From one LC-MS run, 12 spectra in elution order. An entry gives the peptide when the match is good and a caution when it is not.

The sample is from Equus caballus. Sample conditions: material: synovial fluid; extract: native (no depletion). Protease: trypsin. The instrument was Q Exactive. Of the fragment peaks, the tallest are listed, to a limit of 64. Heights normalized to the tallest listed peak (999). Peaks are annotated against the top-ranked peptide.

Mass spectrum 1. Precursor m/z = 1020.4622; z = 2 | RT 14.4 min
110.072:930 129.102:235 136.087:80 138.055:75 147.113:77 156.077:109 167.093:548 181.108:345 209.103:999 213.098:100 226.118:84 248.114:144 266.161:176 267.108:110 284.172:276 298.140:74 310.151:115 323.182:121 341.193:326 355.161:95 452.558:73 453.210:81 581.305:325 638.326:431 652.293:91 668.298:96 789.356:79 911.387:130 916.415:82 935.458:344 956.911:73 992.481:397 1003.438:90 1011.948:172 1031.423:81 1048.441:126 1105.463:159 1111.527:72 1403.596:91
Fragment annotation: 147.113: y1 | 341.193: y2 | 638.326: y5 | 992.481: y8 | 916.415: y15 2+ | 209.103: b2 | 310.151: b3 | 668.298: b6 | 911.387: b8 | 1048.441: b9 | 129.102: y1-H2O | 323.182: y2-H2O | 453.210: y3-NH3 | 1111.527: y9-H2O | 1031.423: b9-NH3 | 181.108: a2 | 1011.948: prec-NH3 2+ | 226.118: int PQ | 267.108: int EH | 298.140: int EPA | 355.161: int PQE | 652.293: int PQEPAE | 110.072: imm(H)
Top candidate: HATKDDNEHPQEPAEH[Carbamidomethyl]K, 0.50 / HATKDDNEHPQEPAE[Carbamidomethyl]HK, 0.10

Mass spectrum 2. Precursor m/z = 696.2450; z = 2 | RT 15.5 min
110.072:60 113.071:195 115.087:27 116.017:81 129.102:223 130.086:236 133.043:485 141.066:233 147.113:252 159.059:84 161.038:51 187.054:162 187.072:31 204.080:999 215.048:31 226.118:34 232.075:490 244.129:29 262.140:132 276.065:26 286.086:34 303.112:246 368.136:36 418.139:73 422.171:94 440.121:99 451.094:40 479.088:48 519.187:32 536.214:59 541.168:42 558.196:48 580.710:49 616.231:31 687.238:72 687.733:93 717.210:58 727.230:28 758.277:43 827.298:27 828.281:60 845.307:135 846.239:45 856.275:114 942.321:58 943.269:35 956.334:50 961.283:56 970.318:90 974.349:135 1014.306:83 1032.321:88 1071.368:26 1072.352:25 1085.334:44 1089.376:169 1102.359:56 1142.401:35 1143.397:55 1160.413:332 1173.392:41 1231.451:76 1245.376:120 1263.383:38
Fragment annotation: 147.113: y1 | 262.140: y2 | 422.171: y3 | 536.214: y4 | 687.238: y5 | 758.277: y6 | 845.307: y7 | 974.349: y8 | 1089.376: y9 | 1160.413: y10 | 580.710: y10 2+ | 1231.451: y11 | 616.231: y11 2+ | 232.075: b2 | 303.112: b3 | 418.139: b4 | 856.275: b8 | 970.318: b9 | 1245.376: b11 | 129.102: y1-H2O | 130.086: y1-NH3 | 244.129: y2-H2O | 519.187: y4-NH3 | 827.298: y7-H2O | 828.281: y7-NH3 | 956.334: y8-H2O | 1071.368: y9-H2O | 1072.352: y9-NH3 | 1142.401: y10-H2O | 1143.397: y10-NH3 | 133.043: a1 | 204.080: a2 | 942.321: a9 | 687.733: prec-NH3 2+ | 187.072: int AD | 276.065: int C[Carbamidomethyl]D
Top candidate: C[Carbamidomethyl]AADESAENC[Carbamidomethyl]DK + a sodium ion in place of a proton (+21.982 Da) (site open), 0.90
Species: Equus caballus

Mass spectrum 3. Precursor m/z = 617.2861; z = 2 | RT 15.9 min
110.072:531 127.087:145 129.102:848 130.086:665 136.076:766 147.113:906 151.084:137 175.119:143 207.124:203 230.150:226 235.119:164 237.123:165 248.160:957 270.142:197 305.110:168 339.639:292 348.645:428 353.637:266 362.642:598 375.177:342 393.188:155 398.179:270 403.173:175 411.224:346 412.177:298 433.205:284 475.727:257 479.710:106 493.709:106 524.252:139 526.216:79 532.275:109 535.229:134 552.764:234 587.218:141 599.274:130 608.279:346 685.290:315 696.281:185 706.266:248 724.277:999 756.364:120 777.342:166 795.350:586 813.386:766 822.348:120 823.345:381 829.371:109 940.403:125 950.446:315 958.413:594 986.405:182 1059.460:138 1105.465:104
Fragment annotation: no ion series assigned
Top candidate: no confident match

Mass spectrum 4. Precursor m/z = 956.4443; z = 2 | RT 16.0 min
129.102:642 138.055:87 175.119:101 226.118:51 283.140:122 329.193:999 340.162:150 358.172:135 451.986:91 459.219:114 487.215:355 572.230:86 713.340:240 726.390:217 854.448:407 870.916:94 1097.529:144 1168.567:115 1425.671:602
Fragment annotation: 175.119: y1 | 329.193: y3 | 726.390: y7 | 854.448: y9 | 1097.529: y12 | 1168.567: y13 | 1425.671: y16 | 713.340: y16 2+ | 358.172: b4 | 487.215: b5 | 283.140: b3-H2O | 340.162: b4-H2O | 459.219: a5 | 226.118: int GAP
Top candidate: GDKGEP[Oxidation]GSAGADGAPGKDGPR, 0.40

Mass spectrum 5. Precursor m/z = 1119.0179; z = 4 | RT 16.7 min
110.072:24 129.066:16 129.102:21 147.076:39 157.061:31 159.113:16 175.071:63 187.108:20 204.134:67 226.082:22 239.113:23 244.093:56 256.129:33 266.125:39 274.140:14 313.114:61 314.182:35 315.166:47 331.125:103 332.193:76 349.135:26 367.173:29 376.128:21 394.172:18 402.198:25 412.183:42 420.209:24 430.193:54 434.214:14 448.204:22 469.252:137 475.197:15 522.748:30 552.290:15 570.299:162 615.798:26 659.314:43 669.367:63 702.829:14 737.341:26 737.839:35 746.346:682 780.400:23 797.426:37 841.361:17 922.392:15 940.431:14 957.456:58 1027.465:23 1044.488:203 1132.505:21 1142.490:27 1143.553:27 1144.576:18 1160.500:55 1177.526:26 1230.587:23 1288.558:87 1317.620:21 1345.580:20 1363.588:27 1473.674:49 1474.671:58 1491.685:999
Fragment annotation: no ion series assigned
Top candidate: none found

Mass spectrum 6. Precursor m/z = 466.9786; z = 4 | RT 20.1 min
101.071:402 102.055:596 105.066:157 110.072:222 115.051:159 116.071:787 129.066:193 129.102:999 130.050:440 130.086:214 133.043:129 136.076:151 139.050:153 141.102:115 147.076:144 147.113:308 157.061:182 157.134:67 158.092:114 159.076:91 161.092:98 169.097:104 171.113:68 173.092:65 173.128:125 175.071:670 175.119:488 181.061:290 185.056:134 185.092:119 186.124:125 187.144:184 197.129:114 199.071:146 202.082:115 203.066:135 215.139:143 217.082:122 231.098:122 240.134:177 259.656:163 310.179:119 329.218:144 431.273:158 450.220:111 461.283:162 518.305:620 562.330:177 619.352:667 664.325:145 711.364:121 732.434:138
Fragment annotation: 175.119: y1 | 431.273: y3 | 518.305: y4 | 259.656: y4 2+ | 619.352: y5 | 310.179: y5 2+ | 732.434: y6 | 203.066: b2 | 158.092: y1-NH3 | 185.056: b2-H2O | 175.071: a2 | 101.071: imm(Q) | 102.055: imm(E)
Top candidate: DSQDEEKTEALTSAK[Carbamidomethyl]R, 0.40

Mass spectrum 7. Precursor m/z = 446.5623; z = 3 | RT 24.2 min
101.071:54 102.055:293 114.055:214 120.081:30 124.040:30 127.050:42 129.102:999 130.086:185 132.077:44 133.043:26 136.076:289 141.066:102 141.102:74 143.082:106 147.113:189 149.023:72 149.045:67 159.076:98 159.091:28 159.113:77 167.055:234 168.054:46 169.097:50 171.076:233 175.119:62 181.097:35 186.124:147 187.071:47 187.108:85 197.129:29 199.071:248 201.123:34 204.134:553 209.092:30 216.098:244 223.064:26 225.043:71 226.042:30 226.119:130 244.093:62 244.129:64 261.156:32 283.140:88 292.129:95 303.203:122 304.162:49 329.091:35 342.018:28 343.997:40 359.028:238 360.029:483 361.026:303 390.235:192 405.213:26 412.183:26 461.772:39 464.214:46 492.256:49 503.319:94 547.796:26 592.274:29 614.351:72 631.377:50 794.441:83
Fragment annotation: 147.113: y1 | 204.134: y2 | 303.203: y3 | 390.235: y4 | 503.319: y5 | 631.377: y6 | 794.441: y7 | 461.772: y8 2+ | 547.796: y10 2+ | 244.093: b2 | 129.102: y1-H2O | 130.086: y1-NH3 | 186.124: y2-H2O | 187.108: y2-NH3 | 614.351: y6-NH3 | 216.098: a2 | 226.119: int SVG-H2O | 244.129: int SVG | 405.213: int YQL | 464.214: int GDKY | 101.071: imm(Q) | 102.055: imm(E) | 136.076: imm(Y)
Top candidate: [Carbamidomethyl]-GEGDKYQLSVGK, 0.60 / GEGD[Carbamidomethyl]KYQLSVGK, 0.10

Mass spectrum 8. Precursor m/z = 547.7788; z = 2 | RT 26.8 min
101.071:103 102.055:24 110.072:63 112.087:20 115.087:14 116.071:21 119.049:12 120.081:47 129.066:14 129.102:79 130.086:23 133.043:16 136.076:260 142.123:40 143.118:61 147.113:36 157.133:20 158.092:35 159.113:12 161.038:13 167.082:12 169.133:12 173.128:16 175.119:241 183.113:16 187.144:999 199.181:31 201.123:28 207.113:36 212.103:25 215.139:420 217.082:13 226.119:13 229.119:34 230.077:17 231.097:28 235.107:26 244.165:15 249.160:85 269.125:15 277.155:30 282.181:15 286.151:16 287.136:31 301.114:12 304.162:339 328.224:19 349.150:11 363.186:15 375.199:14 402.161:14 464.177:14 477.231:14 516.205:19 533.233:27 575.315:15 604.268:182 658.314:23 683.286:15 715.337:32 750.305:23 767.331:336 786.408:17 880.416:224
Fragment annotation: 175.119: y1 | 304.162: y2 | 533.233: y4 | 604.268: y5 | 767.331: y6 | 880.416: y7 | 215.139: b2 | 328.224: b3 | 158.092: y1-NH3 | 286.151: y2-H2O | 287.136: y2-NH3 | 402.161: y3-NH3 | 516.205: y4-NH3 | 750.305: y6-NH3 | 187.144: a2 | 207.113: int YA-CO | 230.077: int NN[Deamidated] | 235.107: int YA | 249.160: int IY-CO | 277.155: int IY | 301.114: int ANN[Deamidated] | 349.150: int YAN | 464.177: int YANN[Deamidated] | 102.055: imm(E) | 112.087: imm(R-NH3) | 136.076: imm(Y)
Top candidate: TLIYANN[Deamidated]ER, 0.98
Monoisotopic mass: 1093.5404 Da; Precursor error: +2.4 ppm; Species: Equus caballus; Stretches of unproven order: T1-L2, N6-N7

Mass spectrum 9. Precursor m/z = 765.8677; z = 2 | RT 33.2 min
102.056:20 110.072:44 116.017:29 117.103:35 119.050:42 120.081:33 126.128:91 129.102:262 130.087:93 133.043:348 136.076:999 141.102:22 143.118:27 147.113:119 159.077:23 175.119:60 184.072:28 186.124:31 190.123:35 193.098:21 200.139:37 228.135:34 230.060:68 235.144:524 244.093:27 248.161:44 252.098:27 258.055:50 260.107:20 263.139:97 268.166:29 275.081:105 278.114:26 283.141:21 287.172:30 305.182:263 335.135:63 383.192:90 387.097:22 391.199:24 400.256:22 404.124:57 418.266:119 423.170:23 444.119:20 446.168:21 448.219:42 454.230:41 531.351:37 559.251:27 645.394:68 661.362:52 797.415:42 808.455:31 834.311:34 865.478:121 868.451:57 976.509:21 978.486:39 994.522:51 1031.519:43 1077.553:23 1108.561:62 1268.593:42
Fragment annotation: 147.113: y1 | 248.161: y2 | 305.182: y3 | 418.266: y4 | 531.351: y5 | 645.394: y6 | 808.455: y7 | 865.478: y8 | 994.522: y9 | 1108.561: y10 | 1268.593: y11 | 263.139: b2 | 423.170: b3 | 129.102: y1-H2O | 130.087: y1-NH3 | 287.172: y3-H2O | 400.256: y4-H2O | 976.509: y9-H2O | 235.144: a2 | 159.077: int GT | 200.139: int NL-CO | 228.135: int NL | 244.093: int NE | 260.107: int VC[Carbamidomethyl] | 275.081: int C[Carbamidomethyl]N | 278.114: int YN | 335.135: int GYN | 391.199: int YNL | 404.124: int C[Carbamidomethyl]NE | 448.219: int GYNL | 102.056: imm(E) | 133.043: imm(C(cam)) | 136.076: imm(Y)
Top candidate: YVC[Carbamidomethyl]NEGYNLIGTK, 0.99
Monoisotopic mass: 1529.7184 Da; Precursor error: +1.6 ppm; Cleavage: one end was not made by the enzyme; Stretches of unproven order: Y1-V2

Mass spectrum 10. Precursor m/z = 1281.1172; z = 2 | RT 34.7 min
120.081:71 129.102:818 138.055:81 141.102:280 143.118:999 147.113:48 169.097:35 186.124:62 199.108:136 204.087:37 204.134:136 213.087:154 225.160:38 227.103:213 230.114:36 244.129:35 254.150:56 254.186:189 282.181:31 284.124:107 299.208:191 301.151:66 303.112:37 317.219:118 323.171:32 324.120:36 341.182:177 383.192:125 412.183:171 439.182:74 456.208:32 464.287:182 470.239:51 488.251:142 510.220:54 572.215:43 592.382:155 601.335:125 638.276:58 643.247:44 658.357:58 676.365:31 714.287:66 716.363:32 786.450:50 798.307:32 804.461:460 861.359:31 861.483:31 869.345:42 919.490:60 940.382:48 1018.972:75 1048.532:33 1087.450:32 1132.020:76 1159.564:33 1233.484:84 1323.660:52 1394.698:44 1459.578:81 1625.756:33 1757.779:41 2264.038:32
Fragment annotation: 147.113: y1 | 204.134: y2 | 317.219: y3 | 464.287: y4 | 592.382: y5 | 804.461: y7 | 919.490: y8 | 1048.532: y9 | 1323.660: y11 | 1394.698: y12 | 1625.756: y14 | 1018.972: y18 2+ | 1132.020: y20 2+ | 299.208: b2 | 1757.779: b15 | 129.102: y1-H2O | 186.124: y2-H2O | 786.450: y7-H2O | 1159.564: y10-NH3 | 282.181: b2-NH3 | 143.118: a1 | 199.108: int PE-CO | 213.087: int PD | 227.103: int PE | 244.129: int DK | 284.124: int PDA | 303.112: int C[Carbamidomethyl]AA | 341.182: int PDK | 412.183: int PDAQ | 439.182: int PEPD | 456.208: int DPDK | 488.251: int PDKF | 510.220: int PEPDA | 572.215: int PDAQC[Carbamidomethyl] | 601.335: int PDKFL | 638.276: int PEPDAQ | 643.247: int PDAQC[Carbamidomethyl]A | 658.357: int PDKFLG | 120.081: imm(F)
Top candidate: [Carbamidomethyl]-LKPEPDAQC[Carbamidomethyl]AAFQEDPDKFLGK, 0.35 / LK[Carbamidomethyl]PEPDAQC[Carbamidomethyl]AAFQEDPDKFLGK, 0.35

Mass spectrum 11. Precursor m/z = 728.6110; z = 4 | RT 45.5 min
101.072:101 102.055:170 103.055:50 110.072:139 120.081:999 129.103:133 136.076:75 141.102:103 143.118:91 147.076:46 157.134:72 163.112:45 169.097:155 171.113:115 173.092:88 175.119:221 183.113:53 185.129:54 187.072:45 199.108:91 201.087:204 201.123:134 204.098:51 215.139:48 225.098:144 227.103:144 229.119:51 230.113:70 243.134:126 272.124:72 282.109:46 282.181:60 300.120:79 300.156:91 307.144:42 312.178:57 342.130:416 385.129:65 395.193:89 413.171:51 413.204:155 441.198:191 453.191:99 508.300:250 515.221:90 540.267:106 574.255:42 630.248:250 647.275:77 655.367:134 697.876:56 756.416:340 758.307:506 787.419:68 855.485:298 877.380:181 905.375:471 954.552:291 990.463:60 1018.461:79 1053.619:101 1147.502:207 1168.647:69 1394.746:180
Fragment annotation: 175.119: y1 | 312.178: y2 | 508.300: y4 | 655.367: y5 | 756.416: y6 | 855.485: y7 | 954.552: y8 | 1053.619: y9 | 1168.647: y10 | 1394.746: y12 | 697.876: y12 2+ | 515.221: b4 | 630.248: b5 | 758.307: b6 | 905.375: b7 | 453.191: b7 2+ | 1018.461: b8 | 1147.502: b9 | 574.255: b9 2+ | 877.380: a7 | 990.463: a8 | 141.102: int AP-CO | 143.118: int VA-CO | 169.097: int AP | 171.113: int VA | 173.092: int AE-CO | 183.113: int VT-H2O | 187.072: int EG | 199.108: int PE-CO | 201.087: int AE | 201.123: int VT | 215.139: int LE-CO | 227.103: int PE | 229.119: int EV | 243.134: int LE | 272.124: int AEA | 300.156: int EVA | 342.130: int PED | 441.198: int PEDV | 540.267: int PEDVV | 101.072: imm(Q) | 102.055: imm(E) | 110.072: imm(H) | 120.081: imm(F)
Top candidate: [Carbamidomethyl]-REGDDQFLEVAEAPEDVVVTFPVHR, 0.50 / RE[Carbamidomethyl]GDDQFLEVAEAPEDVVVTFPVHR, 0.15 / REGD[Carbamidomethyl]DQFLEVAEAPEDVVVTFPVHR, 0.10

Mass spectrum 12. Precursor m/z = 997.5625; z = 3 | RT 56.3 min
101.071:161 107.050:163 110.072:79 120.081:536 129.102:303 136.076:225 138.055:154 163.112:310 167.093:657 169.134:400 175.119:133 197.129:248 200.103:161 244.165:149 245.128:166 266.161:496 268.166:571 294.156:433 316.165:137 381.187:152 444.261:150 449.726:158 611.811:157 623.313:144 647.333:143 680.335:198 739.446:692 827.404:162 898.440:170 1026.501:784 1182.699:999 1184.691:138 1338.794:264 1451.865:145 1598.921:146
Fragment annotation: 175.119: y1 | 739.446: y7 | 1182.699: y11 | 1338.794: y13 | 1451.865: y14 | 1184.691: y23 2+ | 294.156: b2 | 381.187: b3 | 623.313: b5 | 680.335: b6 | 827.404: b7 | 898.440: b8 | 449.726: b8 2+ | 1026.501: b9 | 611.811: b11 2+ | 647.333: b12 2+ | 167.093: a1 | 266.161: a2 | 169.134: int PV-CO | 197.129: int PV | 200.103: int AQ | 245.128: int PF | 268.166: int PVA | 316.165: int PFA | 444.261: int PFAK | 101.071: imm(Q) | 110.072: imm(H) | 120.081: imm(F)
Top candidate: [Carbamidomethyl]-HVSLEGFAQPVAVFLGVPFAKPPLGSLR, 0.45 / H[Carbamidomethyl]VSLEGFAQPVAVFLGVPFAKPPLGSLR, 0.25